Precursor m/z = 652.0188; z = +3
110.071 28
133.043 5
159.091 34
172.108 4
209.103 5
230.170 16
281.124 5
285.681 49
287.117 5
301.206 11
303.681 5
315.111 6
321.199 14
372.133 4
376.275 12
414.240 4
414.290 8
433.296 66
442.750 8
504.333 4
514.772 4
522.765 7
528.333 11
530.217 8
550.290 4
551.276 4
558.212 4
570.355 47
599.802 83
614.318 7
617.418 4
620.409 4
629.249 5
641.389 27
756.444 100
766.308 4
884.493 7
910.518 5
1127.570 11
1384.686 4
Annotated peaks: y1 +K(tmt) 376.275; y2 +G 433.296; y3 +H 570.355; y3^2 285.681; y4 +A 641.389; y4^2 321.199; y5^2 +W 414.240; y6 +G 884.493; y6^2 442.750; y7^2 +C(cam) 522.765; y8^2 +G 551.276; y9^2 +P 599.802; b1 +(tmt)-A 301.206; b2 +I 414.290; b3 +N 528.333; b5 +LD 756.444; b7 +PG 910.518; b9 +C(cam)G 1127.570; b11 +WA 1384.686; internal-AH 209.103; internal-PGC(cam) 315.111; internal-PGC(cam)G 372.133; internal-PGC(cam)GW 558.212; internal-PGC(cam)GWA 629.249; immonium H 110.071; immonium C(cam) 133.043; immonium W 159.091; whole tag 230.170
Peptide candidates:
1. (tmt)-AINLDPGC(cam)GWAHGK(tmt) | firm, 99%
Mods: a TMT 6/10/11-plex tag on the N-terminus, carbamidomethylation on C8 and a TMT 6/10/11-plex tag on K14
Molecular formula: C81[13C]8H138N22[15N]2O23S
Observed mass: 1953.035 Da
Order not fixed by the main ion series: L4-D5

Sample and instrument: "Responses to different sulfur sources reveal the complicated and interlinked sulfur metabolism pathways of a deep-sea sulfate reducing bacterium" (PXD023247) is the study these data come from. Origin (species): Oceanidesulfovibrio marinus. Recorded for this sample: run type: fraction series; strain: CS1; material: cells. Proteolysis: trypsin. How were the spectra acquired? On Q Exactive Plus, using HCD.